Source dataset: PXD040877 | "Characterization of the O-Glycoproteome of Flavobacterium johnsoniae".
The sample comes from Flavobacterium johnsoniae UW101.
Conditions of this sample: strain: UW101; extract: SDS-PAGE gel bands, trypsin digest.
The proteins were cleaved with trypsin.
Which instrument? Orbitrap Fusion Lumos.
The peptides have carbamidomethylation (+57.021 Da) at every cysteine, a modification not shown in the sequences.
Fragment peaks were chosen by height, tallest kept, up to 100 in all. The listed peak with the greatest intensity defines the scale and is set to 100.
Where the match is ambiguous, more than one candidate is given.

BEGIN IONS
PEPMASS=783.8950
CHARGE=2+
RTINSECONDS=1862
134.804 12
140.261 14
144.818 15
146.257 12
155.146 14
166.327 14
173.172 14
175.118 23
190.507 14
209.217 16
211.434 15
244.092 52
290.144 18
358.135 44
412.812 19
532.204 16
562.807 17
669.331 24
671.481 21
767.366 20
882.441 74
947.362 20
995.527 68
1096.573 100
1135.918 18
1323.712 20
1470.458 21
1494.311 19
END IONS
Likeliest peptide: NENLTLVNHELDR
Confidence: 0.99
Molecular formula: C65H107N21O24 | Monoisotopic mass: 1565.7798 Da | Precursor mass error: -2.8 ppm | Intensity explained: 55% | Protein: histidine kinase (Fjoh_1956, A5FIH6) | Residues: 249-261 | Observed mass: 1565.775 Da | Order taken from the database: N1-E2, V7-N8, H9-L11
Peak identities: 1096.573 -> y9 | 882.441 -> y7 | 995.527 -> y8 | 244.092 -> b2 | 358.135 -> b3 | 669.331 -> y5 | 175.118 -> y1 | 290.144 -> y2